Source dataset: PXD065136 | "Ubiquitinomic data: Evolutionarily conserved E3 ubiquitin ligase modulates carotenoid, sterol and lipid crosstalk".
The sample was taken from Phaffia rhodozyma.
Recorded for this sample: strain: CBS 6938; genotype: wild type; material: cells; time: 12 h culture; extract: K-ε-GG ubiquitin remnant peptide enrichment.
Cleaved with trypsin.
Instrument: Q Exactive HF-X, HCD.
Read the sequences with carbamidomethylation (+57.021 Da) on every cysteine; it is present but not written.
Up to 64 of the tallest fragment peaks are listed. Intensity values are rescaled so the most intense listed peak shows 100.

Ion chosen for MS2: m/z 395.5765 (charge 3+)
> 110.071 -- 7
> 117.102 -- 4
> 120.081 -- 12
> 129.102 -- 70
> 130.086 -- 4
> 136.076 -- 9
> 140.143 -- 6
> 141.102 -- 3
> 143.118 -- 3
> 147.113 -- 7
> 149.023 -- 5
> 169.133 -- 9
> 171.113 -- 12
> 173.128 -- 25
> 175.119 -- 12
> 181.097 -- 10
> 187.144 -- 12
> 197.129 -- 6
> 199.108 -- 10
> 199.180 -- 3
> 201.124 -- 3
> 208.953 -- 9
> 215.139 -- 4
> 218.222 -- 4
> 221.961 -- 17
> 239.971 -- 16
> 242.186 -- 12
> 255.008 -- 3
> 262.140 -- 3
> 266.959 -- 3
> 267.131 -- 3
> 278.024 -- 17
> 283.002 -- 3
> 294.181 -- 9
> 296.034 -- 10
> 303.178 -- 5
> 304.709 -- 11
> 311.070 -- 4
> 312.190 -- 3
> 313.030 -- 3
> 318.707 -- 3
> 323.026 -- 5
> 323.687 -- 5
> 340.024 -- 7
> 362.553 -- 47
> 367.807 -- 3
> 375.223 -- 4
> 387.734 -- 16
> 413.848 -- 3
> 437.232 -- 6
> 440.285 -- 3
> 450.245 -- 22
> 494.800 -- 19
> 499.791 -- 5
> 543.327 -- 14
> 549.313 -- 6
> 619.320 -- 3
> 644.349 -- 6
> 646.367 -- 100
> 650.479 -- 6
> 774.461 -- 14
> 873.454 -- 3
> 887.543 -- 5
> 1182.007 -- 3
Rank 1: VPTLKPVFQR
How sure: 0.99
Could also be: none found
PTMs: none | Chemical formula: C56H93N15O13 | Calculated monoisotopic mass: 1183.7077 Da | Backbone bonds with an ion: 9 of 9 | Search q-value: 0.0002
Identified fragments:
* 175.119 = y1
* 303.178 = y2
* 450.245 = y3
* 549.313 = y4
* 646.367 = y5
* 323.687 = y5(2+)
* 774.461 = y6
* 387.734 = y6(2+)
* 887.543 = y7
* 494.800 = y8(2+)
* 543.327 = y9(2+)
* 362.553 = y9(3+)
* 197.129 = b2
* 318.707 = b6(2+)
* 169.133 = a2
* 294.181 = int. PTL-H2O
* 312.190 = int. PTL
* 440.285 = int. PTLK
* 120.081 = imm. F